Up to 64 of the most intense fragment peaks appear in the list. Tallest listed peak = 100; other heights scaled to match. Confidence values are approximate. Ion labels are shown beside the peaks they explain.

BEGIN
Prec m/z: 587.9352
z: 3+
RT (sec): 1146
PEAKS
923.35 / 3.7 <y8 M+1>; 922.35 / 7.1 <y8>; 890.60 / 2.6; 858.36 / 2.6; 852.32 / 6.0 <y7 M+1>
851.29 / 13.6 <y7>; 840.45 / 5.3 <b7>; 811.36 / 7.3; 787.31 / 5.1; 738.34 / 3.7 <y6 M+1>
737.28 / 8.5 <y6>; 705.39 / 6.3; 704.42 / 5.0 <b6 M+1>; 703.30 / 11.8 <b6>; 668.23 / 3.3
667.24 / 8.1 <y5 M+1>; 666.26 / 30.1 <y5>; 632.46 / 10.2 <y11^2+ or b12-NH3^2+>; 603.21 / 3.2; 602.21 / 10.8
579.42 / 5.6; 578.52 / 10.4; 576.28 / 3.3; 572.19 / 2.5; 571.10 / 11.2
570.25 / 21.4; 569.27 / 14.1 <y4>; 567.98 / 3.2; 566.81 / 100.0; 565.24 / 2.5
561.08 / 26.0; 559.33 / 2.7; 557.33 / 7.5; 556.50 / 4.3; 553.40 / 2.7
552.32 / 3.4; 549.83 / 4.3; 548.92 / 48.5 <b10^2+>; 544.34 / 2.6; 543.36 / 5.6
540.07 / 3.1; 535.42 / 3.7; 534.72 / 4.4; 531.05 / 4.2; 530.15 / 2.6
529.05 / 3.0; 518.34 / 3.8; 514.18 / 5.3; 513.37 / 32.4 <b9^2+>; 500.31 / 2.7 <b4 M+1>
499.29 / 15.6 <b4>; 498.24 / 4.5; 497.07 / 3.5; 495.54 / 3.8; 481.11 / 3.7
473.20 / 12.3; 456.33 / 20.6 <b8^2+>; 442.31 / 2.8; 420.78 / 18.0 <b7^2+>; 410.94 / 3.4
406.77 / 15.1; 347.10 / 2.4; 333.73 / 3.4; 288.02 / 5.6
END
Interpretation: IRNDGFHANAPSC[Carbamidomethyl]M[Oxidation]R [99%]
Mods: carbamidomethylation on C13 and oxidation on M14; Elemental formula: C71H112N26O23S2; Monoisotopic mass: 1760.7835 Da; Precursor mass error: +0.1 ppm; Intensity explained: 43%; Cleavages seen: 7 of 14; Source protein: Uncharacterized protein Rv1424c (Rv1424c, P9WLX7)

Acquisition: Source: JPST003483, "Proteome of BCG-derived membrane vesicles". The sample material stems from Mycobacterium tuberculosis variant bovis BCG. Sample conditions: strain: BCG; material: membrane vesicles; extract: SDS-PAGE in-gel tryptic digest. Enzymatic digestion was performed using trypsin. MS/MS acquired on LTQ Orbitrap Velos Pro. MS2 resolution: low (0.5 m/z tolerance).